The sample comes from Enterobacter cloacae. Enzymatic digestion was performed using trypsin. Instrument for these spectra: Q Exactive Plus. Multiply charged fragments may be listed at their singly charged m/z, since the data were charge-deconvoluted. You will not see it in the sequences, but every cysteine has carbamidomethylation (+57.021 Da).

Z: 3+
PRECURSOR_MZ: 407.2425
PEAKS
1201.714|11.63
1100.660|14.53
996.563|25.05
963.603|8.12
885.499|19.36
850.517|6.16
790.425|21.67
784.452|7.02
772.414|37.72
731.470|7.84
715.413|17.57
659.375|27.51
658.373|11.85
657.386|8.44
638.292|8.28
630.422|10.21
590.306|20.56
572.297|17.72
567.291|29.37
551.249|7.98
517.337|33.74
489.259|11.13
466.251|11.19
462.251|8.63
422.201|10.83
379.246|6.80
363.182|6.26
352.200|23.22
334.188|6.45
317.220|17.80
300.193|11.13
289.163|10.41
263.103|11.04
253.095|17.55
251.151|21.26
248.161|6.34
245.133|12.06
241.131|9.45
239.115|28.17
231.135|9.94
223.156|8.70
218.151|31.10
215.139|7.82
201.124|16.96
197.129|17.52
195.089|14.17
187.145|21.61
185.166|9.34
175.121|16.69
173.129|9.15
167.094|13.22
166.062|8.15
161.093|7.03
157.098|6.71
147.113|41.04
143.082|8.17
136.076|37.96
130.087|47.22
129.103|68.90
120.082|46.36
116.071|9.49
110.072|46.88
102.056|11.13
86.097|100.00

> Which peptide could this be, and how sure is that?
THLHTLSLVAK
Probability: 99%

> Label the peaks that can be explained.
147.113 y1 +K; 218.151 y2 +A; 317.220 y3 +V; 517.337 y5 +SL; 630.422 y6 +L; 731.470 y7 +T; 239.115 b2 +TH; 352.200 b3 +L; 489.259 b4 +H; 245.133 b4^2+; 590.306 b5 +T; 790.425 b7 +LS; 129.103 y1-H2O; 130.087 y1-NH3; 201.124 y2-NH3; 300.193 y3-NH3; 850.517 y8-H2O; 963.603 y9-H2O; 1100.660 y10-H2O; 334.188 b3-H2O; 572.297 b5-H2O; 772.414 b7-H2O; 885.499 b8-H2O; 187.145 TL-CO internal; 197.129 TL-H2O internal; 215.139 TL internal; 223.156 HL-CO internal; 251.151 HL internal; 86.097 immonium L/I; 110.072 immonium H